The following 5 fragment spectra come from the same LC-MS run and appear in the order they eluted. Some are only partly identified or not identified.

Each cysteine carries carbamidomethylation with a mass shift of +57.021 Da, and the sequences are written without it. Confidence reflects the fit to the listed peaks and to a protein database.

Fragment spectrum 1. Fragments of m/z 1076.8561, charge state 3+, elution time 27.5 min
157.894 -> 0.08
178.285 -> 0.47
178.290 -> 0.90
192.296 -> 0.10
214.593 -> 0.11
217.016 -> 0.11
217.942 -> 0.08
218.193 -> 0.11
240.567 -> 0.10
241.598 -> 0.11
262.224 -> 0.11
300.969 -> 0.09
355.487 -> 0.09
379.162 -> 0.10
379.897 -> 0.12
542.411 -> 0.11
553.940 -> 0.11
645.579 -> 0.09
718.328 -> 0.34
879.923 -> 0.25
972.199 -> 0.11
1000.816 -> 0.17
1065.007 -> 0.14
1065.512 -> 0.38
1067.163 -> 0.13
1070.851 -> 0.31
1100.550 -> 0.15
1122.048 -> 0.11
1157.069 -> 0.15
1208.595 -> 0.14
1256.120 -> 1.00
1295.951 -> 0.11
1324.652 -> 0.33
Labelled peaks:
- y19^2, 879.92
- y22^2, 1065.01
- y24^2, 1157.07
- y26^2, 1256.12
- y27^2, 1324.65
- y30^3, 1000.82
- b6, 718.33
- b10, 1100.55
- parent-H2O^3, 1070.85
Assignment: VETHNHPTAISPWPGAATGSGGEIRDEGATGR
Reliability: weak, 60%

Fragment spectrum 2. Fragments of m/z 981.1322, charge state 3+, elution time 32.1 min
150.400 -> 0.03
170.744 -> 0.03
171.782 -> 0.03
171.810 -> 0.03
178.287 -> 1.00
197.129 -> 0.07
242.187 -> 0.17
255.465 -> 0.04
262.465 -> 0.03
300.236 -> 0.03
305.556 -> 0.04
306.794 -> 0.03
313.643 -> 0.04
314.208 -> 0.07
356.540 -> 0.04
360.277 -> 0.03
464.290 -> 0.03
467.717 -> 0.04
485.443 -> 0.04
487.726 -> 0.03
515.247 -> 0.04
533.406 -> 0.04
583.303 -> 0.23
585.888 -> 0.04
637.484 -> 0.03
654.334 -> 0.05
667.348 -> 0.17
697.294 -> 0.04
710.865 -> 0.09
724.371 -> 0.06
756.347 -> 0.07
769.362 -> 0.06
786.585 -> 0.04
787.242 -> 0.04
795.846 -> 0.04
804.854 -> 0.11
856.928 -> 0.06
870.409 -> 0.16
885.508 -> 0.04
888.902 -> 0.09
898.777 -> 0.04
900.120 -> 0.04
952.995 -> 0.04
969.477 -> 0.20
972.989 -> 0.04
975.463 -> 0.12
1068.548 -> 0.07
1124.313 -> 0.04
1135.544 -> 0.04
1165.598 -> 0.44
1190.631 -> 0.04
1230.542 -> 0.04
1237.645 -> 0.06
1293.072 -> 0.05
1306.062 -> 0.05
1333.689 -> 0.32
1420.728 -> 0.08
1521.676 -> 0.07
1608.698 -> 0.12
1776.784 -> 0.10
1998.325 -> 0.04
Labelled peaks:
- y5, 654.33
- y6, 769.36
- y7, 870.41
- y8, 969.48
- y9, 1068.55
- y10, 1165.60
- y10^2, 583.30
- y12, 1333.69
- y12^2, 667.35
- y13, 1420.73
- y13^2, 710.87
- b5, 515.25
- b13, 1230.54
- b16, 1521.68
- b17, 1608.70
- b17^2, 804.85
- b19, 1776.78
- b19^2, 888.90
- b17-H2O^2, 795.85
- parent-NH3^3, 975.46
- internal-PV, 197.13
- internal-PAPVV, 464.29
Assignment: VGDKDTGPNTGGMGAYSPAPVVTDDVHQR
Reliability: strong, 90%
Explained intensity: 50%
Bonds covered: 10 of 28
Taxon: Escherichia coli

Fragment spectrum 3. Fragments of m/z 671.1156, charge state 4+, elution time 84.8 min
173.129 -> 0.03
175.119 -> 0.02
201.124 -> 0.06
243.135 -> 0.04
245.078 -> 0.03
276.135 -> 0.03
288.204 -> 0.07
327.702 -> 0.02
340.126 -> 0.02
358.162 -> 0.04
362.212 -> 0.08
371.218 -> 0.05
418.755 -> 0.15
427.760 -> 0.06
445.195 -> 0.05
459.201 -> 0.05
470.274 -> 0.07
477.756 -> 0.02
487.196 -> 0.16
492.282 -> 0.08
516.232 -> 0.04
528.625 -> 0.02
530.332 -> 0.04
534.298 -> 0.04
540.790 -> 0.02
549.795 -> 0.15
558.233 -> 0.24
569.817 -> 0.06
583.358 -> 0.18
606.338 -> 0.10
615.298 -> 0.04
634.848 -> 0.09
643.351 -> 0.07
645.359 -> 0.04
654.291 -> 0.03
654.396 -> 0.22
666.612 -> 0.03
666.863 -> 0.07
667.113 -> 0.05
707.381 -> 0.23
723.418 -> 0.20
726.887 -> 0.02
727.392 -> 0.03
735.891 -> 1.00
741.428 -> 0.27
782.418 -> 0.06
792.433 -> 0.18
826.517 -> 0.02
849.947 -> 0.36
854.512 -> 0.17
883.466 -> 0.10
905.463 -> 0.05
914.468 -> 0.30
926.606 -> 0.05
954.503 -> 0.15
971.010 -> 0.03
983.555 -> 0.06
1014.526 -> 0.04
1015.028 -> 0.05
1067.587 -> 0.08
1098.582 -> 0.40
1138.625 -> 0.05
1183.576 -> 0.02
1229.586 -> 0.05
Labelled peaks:
- y1, 175.12
- y2, 288.20
- y4, 530.33
- y5, 645.36
- y6, 782.42
- y7, 883.47
- y8, 954.50
- y8^2, 477.76
- y9, 1067.59
- y9^2, 534.30
- y10, 1138.63
- y10^2, 569.82
- y11^2, 643.35
- y13^2, 707.38
- y14^2, 735.89
- y15^2, 792.43
- y15^3, 528.63
- y16^2, 849.95
- y17^2, 914.47
- y18^2, 971.01
- y19^2, 1014.53
- b4, 470.27
- b5, 583.36
- b6, 654.40
- b6^2, 327.70
- b7, 741.43
- b7^2, 371.22
- b8, 854.51
- b8^2, 427.76
- b9, 983.56
- b9^2, 492.28
- b10, 1098.58
- b10^2, 549.80
- b11^2, 606.34
- b12^2, 634.85
- y14-H2O^2, 726.89
- y17-H2O^2, 905.46
- b7-H2O, 723.42
- b7-H2O^2, 362.21
- b8-H2O^2, 418.76
- b10-H2O^2, 540.79
- a8, 826.52
- parent-H2O^4, 666.61
- parent-NH3^4, 666.86
- internal-SL-CO, 173.13
- internal-SL, 201.12
- internal-LE, 243.14
- internal-ED, 245.08
- internal-AGF, 276.14
- internal-LED, 358.16
- internal-SLED, 445.20
- parent-NH3^4 isotope, 667.11
- y14-H2O^2 isotope, 727.39
- y19^2 isotope, 1015.03
Assignment: RLEAIASLEDLGAGFALATHDLEIR
Reliability: very strong, 99%
Explained intensity: 89%
Bonds covered: 19 of 24
Taxon: Escherichia coli

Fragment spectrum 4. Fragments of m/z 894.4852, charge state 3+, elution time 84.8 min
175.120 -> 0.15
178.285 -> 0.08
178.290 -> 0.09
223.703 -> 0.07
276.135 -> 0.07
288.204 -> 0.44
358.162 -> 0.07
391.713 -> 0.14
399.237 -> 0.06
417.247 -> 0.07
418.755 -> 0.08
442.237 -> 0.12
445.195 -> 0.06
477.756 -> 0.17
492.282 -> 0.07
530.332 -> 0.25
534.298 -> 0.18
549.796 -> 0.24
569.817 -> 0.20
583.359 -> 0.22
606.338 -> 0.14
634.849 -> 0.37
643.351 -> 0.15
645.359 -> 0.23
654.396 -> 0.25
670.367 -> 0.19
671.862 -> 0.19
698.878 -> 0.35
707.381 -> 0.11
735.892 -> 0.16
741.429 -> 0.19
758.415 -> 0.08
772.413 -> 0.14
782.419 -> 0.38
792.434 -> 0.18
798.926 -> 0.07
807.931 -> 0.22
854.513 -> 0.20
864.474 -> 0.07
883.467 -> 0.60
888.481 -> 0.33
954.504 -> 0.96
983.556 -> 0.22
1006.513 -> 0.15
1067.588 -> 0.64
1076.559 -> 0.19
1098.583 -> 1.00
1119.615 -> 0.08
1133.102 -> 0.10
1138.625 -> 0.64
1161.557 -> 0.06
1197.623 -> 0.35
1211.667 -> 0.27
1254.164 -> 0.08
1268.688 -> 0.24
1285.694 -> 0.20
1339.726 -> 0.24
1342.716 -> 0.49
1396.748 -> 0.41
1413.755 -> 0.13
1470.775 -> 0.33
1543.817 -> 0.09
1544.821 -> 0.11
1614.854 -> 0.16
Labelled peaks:
- y1, 175.12
- y2, 288.20
- y3, 417.25
- y4, 530.33
- y5, 645.36
- y6, 782.42
- y6^2, 391.71
- y7, 883.47
- y7^2, 442.24
- y8, 954.50
- y8^2, 477.76
- y9, 1067.59
- y9^2, 534.30
- y10, 1138.63
- y10^2, 569.82
- y11, 1285.69
- y11^2, 643.35
- y12, 1342.72
- y12^2, 671.86
- y13, 1413.76
- y13^2, 707.38
- y14, 1470.78
- y14^2, 735.89
- y15^2, 792.43
- b3, 399.24
- b5, 583.36
- b6, 654.40
- b7, 741.43
- b8, 854.51
- b9, 983.56
- b9^2, 492.28
- b10, 1098.58
- b10^2, 549.80
- b11, 1211.67
- b11^2, 606.34
- b12, 1268.69
- b12^2, 634.85
- b13, 1339.73
- b13^2, 670.37
- b14, 1396.75
- b14^2, 698.88
- b15, 1543.82
- b15^2, 772.41
- b16, 1614.85
- b16^2, 807.93
- b17^2, 864.47
- b21^2, 1076.56
- b22^2, 1133.10
- b23^2, 1197.62
- b24^2, 1254.16
- b8-H2O^2, 418.76
- b16-H2O^2, 798.93
- parent-H2O^3, 888.48
- internal-AGF, 276.14
- internal-LED, 358.16
- internal-SLED, 445.20
- b15 isotope, 1544.82
Assignment: RLEAIASLEDLGAGFALATHDLEIR
Reliability: very strong, 99%
Explained intensity: 96%
Bonds covered: 21 of 24
Taxon: Escherichia coli

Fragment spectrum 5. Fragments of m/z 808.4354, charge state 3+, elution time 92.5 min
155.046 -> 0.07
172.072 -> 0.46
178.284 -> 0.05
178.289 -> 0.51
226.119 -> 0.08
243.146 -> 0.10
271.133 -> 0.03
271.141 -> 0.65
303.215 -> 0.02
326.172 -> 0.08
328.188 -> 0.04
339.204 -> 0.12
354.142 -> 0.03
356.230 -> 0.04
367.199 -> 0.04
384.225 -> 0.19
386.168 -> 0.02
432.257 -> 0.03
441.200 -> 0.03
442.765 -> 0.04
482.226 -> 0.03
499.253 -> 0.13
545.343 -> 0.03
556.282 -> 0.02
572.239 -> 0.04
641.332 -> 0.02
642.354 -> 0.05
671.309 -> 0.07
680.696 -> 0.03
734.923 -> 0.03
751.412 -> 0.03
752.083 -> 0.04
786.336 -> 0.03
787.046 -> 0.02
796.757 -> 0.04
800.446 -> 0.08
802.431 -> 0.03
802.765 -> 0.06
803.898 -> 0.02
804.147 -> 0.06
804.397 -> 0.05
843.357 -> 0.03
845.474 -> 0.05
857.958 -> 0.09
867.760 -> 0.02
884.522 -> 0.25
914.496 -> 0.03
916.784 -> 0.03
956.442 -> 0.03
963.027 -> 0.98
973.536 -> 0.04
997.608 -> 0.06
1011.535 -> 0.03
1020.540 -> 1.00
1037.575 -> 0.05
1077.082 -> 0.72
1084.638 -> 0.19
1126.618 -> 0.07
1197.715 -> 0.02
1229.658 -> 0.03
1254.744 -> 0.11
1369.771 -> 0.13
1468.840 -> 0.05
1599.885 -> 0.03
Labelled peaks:
- y2, 303.22
- y3, 432.26
- y4, 545.34
- y7, 884.52
- y7^2, 442.77
- y8, 997.61
- y9, 1084.64
- y10, 1197.72
- y11, 1254.74
- y12, 1369.77
- y13, 1468.84
- y13^2, 734.92
- y14, 1599.89
- y14^2, 800.45
- y15^2, 857.96
- y16^2, 914.50
- y17^2, 963.03
- y18^2, 1020.54
- y19^2, 1077.08
- y20^2, 1126.62
- y20^3, 751.41
- b2, 172.07
- b3, 271.14
- b4, 384.23
- b5, 499.25
- y18-H2O^2, 1011.54
- b2-NH3, 155.05
- b4-NH3, 367.20
- b5-NH3, 482.23
- a3, 243.15
- a4, 356.23
- parent-H2O^3, 802.43
- parent-NH3^3, 802.77
- internal-IDP, 326.17
- internal-VID, 328.19
- internal-DPLD, 441.20
- internal-PLDMV, 556.28
- internal-PLDMVD, 671.31
Assignment: GNVIDPLDMVDGISLPELLEKR
Reliability: very strong, 99%
Explained intensity: 80%
Bonds covered: 17 of 21
Taxon: Escherichia coli

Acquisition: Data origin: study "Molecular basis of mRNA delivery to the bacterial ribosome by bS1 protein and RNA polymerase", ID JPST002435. Sample origin: Escherichia coli. The protease here was trypsin. Acquisition: HCD on Orbitrap Fusion Lumos.